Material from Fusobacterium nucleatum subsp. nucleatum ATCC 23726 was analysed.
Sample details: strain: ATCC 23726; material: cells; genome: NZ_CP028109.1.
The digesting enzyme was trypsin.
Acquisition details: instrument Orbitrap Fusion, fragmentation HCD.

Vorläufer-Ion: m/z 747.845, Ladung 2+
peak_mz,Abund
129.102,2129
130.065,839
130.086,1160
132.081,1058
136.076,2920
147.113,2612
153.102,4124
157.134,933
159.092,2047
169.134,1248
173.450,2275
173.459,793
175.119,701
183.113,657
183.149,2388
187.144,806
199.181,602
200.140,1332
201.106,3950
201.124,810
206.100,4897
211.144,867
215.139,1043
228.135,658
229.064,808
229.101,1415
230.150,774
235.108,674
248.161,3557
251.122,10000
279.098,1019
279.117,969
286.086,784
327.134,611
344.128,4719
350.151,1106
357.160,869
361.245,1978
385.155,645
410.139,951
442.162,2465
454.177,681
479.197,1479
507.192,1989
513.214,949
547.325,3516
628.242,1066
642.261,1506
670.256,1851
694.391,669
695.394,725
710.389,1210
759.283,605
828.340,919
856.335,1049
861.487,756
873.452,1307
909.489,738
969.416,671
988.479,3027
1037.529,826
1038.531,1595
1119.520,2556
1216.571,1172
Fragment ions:
147.113	y1+
248.161	y2+
361.245	y3+
547.325	y4+
710.389	y5+
873.452	y6+
988.479	y7+
1119.520	y8+
1216.571	y9+
279.117	b2+
129.102	y1-H2O+
130.086	y1-NH3+
230.150	y2-H2O+
251.122	a2+
344.128	internal PMD
410.139	internal MDY
442.162	internal DYY
507.192	internal PMDY
513.214	internal YYW
628.242	internal DYYW
670.256	internal PMDYY
856.335	internal PMDYYW
136.076	immonium Y
159.092	immonium W
Putative IDs:
- MFPMDYYWLTK (99%)
PTMs: none
Monoisotopic mass: 1493.6723 Da
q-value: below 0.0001
Protein: ABC transporter, substrate-binding protein, family 5 (HMPREF0397_1636, D5REK1)
Measured neutral mass: 1493.675 Da